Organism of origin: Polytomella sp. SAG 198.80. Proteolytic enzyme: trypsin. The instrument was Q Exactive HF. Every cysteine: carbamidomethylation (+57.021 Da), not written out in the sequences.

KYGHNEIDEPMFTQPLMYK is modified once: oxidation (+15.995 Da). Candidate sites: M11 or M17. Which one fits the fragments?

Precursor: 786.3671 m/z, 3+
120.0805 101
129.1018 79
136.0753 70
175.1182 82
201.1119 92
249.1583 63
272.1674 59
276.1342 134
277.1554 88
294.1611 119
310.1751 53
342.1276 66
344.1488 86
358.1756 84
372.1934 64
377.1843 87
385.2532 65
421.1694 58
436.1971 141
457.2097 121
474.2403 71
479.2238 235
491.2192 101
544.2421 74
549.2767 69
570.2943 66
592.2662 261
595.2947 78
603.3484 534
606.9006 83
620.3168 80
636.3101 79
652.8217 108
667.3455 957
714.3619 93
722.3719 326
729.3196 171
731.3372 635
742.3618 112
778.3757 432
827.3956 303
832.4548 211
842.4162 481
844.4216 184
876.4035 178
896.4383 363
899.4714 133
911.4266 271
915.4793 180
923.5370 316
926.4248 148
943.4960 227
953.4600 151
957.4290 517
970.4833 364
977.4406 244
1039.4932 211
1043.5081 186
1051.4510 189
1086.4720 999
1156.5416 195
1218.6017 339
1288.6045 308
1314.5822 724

The site is M17, that is, KYGHNEIDEPMFTQPLM[Oxidation]YK. Supporting ion data: y5 at 667.3455, b12²⁺ at 731.3372 and b11 at 1314.5822. Fit: M17, not M11.

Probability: 99%
Ion assignments:
120.08: imm. F
129.10: y1-H2O
136.08: imm. Y
310.18: y2
342.13: DEP internal
358.18: PLM[Oxidation] internal
457.21: y3
479.22: b8²⁺
570.29: y4
592.27: b10²⁺
603.35: y5-CH4SO
636.31: y10²⁺
667.35: y5
729.32: b6
731.34: b12²⁺
778.38: y6-NH3
832.45: y7-CH4SO
842.42: b7
896.44: y7
957.43: b8
1043.51: y8
1086.47: b9
1156.54: y9-H2O
1314.58: b11